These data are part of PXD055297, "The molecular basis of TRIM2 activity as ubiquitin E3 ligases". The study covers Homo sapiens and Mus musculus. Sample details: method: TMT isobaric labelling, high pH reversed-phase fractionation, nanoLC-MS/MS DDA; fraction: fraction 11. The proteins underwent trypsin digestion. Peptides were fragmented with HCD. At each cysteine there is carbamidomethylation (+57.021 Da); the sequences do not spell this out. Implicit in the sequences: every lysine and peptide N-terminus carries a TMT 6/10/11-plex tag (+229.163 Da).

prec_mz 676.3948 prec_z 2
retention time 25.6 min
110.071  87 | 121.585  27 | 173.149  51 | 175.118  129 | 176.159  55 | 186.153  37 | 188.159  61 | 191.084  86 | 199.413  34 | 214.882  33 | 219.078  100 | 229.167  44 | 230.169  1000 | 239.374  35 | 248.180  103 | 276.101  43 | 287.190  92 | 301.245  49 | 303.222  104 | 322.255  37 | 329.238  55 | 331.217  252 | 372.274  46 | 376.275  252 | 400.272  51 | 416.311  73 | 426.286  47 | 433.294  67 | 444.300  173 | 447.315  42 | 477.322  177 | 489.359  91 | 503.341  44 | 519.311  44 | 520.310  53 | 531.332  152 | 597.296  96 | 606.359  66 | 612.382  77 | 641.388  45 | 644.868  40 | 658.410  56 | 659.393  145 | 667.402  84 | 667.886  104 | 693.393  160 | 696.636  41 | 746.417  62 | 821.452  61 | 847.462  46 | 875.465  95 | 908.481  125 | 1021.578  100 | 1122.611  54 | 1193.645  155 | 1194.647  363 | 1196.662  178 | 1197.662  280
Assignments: y1+ (376.275), y2+ (477.322), y3+ (606.359), y4+ (693.393), y5+ (821.452), y6+ (908.481), y7+ (1021.578), b1+ (331.217), b2+ (444.300), b3+ (531.332), b4+ (659.393), b5+ (746.417), b6+ (875.465), b2-H2O+ (426.286), b4-H2O+ (641.388), a1+ (303.222), a2+ (416.311), a3+ (503.341), prec-NH3++ (667.886), cleaved tag (230.169)
Proposed peptide: TLSQSETK [confident, 99%]
Intensity explained: 52%
Protein: Nucleoprotein TPR (Tpr, F6ZDS4)
Termini: one end was not made by the enzyme
Residues whose order the peaks leave open: none